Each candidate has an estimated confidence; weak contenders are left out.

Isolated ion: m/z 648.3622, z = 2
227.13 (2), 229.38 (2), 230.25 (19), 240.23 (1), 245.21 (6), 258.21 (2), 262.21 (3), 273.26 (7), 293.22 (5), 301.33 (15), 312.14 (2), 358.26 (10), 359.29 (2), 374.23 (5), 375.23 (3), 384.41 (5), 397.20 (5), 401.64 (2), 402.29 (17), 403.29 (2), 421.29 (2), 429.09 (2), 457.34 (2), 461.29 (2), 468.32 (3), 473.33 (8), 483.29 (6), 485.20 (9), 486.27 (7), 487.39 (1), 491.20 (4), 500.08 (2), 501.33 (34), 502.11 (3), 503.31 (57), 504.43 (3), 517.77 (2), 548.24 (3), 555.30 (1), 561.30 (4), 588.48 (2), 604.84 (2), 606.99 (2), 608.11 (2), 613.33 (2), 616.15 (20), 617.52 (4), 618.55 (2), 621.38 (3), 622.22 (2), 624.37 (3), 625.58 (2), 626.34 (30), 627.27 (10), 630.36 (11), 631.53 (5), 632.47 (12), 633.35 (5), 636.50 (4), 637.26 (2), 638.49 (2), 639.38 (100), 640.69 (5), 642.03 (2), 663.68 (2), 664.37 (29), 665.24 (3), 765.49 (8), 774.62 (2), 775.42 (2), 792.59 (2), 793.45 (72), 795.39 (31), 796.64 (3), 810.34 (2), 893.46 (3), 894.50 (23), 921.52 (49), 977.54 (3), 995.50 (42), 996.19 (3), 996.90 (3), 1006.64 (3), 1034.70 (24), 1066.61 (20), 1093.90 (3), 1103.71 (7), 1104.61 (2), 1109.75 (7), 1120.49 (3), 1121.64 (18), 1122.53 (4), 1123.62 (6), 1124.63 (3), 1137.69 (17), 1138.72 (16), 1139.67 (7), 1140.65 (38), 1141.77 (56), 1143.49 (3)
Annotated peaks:
y2-NH3 245.21
y2 262.21
a1 273.26
b1 301.33
y3-NH3 358.26
y3-NH3 isotope 359.29
a2 374.23
y3 375.23
b2-H2O 384.41
b2 402.29
b2 isotope 403.29
a3 473.33
b3-H2O 483.29
b3 501.33
y4 503.31
y4 isotope 504.43
y5 632.47
y5 isotope 633.35
precursor-H2O++ 639.38
b4 664.37
b4 isotope 665.24
a5 765.49
b5 793.45
y6 795.39
y7 894.50
b6 921.52
y8-H2O 977.54
y8 995.50
a7 1006.64
b7 1034.70
b8-H2O 1103.71
b8 1121.64
b8 isotope 1122.53
Ranking:
1. [+229.1629]-ATVYEQLSR - 99%
Chemical formula: C54[13C]4H95N14[15N]O18
Calculated monoisotopic mass: 1294.7084 Da
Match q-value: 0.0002
Organism: Paratrimastix pyriformis
Order taken from the database: none

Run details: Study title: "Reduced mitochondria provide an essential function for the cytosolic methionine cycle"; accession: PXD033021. This one is from Paratrimastix pyriformis. Peptides were generated by digestion with trypsin. Run on Orbitrap Fusion, fragmented with CID. The fragment scans are low resolution (about ±0.5 m/z).